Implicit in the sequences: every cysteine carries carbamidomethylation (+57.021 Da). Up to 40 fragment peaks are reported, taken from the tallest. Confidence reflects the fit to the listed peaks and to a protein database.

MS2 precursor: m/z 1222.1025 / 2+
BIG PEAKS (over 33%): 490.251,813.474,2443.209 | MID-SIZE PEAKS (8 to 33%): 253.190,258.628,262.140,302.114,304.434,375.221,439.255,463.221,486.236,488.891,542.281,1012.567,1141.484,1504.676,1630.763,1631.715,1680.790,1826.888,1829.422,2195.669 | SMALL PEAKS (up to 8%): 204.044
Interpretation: AIWDMINDTHSFAQPLLDIDK, probable
Modified residues: none
Molecular formula: C110H167N27O34S
Theoretical neutral mass: 2442.1889 Da
Mass error: +0.6 ppm
Backbone bonds with an ion: 6 of 20
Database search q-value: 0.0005
Taxon: Flavobacterium johnsoniae
Residues the ladder does not order: A1-D4, M5-F12, A13-Q14, P15-L17, D20-K21
Fragment ions:
  262.140 y2
  375.221 y3
  439.255 int(PLLD)
  486.236 b4
  490.251 y4
  813.474 y7
  1012.567 y9
  2443.209 prec

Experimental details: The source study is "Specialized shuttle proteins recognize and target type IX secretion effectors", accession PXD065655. Sample organism: Flavobacterium johnsoniae. Recorded for this sample: strain: CJ1827 (streptomycin-resistant derivative of ATCC 17061); material: cell lysate; medium: Casitone Yeast Extract (CYE); extract: anti-GFP co-immunoprecipitation after DSSO cross-linking. The peptides result from digestion with trypsin. Instrument used: Q Exactive Plus. Fragments with a clear isotope pattern were recalculated as singly charged ions.